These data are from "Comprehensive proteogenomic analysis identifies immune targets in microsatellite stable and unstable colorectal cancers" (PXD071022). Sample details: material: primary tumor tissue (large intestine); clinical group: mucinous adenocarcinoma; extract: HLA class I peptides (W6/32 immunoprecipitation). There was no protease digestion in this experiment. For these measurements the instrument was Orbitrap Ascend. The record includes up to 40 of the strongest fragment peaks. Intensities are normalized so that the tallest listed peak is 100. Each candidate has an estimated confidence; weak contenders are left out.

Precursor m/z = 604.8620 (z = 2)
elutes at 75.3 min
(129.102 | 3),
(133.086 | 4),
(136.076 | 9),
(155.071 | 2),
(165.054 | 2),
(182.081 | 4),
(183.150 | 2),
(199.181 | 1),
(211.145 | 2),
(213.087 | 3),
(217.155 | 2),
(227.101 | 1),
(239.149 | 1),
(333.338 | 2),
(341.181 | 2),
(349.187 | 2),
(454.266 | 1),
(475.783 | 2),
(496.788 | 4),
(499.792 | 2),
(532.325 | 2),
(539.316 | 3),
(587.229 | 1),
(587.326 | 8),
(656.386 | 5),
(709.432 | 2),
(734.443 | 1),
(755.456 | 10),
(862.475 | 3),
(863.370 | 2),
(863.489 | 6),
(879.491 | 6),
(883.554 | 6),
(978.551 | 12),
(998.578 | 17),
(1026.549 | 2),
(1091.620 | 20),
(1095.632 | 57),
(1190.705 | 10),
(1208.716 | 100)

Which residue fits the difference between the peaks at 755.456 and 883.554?
Gap 128.098: lysine (K), residue mass 128.095.

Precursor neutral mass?
1207.709 Da, obtained as 2 × (m/z − 1.00728).

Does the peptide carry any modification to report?
No, nothing to report.

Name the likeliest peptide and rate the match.
LPDKVRPWVV, 99%

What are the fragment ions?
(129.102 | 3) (none),
(133.086 | 4) (none),
(136.076 | 9) (none),
(155.071 | 2) (none),
(165.054 | 2) (none),
(182.081 | 4) (none),
(183.150 | 2) (a2),
(199.181 | 1) (none),
(211.145 | 2) (b2),
(213.087 | 3) (internal-PD),
(217.155 | 2) (y2),
(227.101 | 1) (none),
(239.149 | 1) (none),
(333.338 | 2) (none),
(341.181 | 2) (internal-PDK),
(349.187 | 2) (none),
(454.266 | 1) (b4),
(475.783 | 2) (none),
(496.788 | 4) (b8²⁺),
(499.792 | 2) (y8²⁺),
(532.325 | 2) (none),
(539.316 | 3) (y9-H2O²⁺),
(587.229 | 1) (none),
(587.326 | 8) (none),
(656.386 | 5) (y5),
(709.432 | 2) (b6),
(734.443 | 1) (none),
(755.456 | 10) (y6),
(862.475 | 3) (none),
(863.370 | 2) (none),
(863.489 | 6) (none),
(879.491 | 6) (none),
(883.554 | 6) (y7),
(978.551 | 12) (none),
(998.578 | 17) (y8),
(1026.549 | 2) (none),
(1091.620 | 20) (none),
(1095.632 | 57) (y9),
(1190.705 | 10) (none),
(1208.716 | 100) (precursor)

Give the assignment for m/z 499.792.
m/z 499.792 is due to y8²⁺, that is, the last 8 residues (DKVRPWVV), charge 2+.

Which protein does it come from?
Zinc finger and SCAN domain-containing protein 18 (ZSCAN18, Q8TBC5), residues 101 to 110.

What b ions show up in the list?
b2, b4, b6 and b8.

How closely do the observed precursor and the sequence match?
The theoretical value, m/z 604.8611, yields a relative error of +1.4 ppm.